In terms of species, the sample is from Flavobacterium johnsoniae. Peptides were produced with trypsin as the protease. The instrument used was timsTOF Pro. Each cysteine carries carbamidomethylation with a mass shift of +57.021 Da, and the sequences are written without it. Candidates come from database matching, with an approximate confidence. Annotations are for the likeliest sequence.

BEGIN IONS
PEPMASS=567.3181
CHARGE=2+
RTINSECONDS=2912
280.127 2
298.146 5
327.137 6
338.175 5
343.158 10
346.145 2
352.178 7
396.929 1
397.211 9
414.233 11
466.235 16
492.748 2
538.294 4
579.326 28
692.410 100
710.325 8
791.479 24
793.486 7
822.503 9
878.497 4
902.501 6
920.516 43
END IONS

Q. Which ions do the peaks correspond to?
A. 692.410: y5, 920.516: y7, 579.326: y4, 791.479: y6, 466.235: y3, 343.158: b3, 902.501: y7-H2O, 538.294: b5-NH3

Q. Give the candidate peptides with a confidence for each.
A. VNEVILQYR (99%)

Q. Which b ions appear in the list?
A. b3.

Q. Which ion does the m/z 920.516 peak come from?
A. The signal at m/z 920.516 is annotated y7: the last 7 residues (EVILQYR), charge 1+.

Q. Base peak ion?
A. m/z 692.410 represents y5, namely the last 5 residues (ILQYR), charge 1+.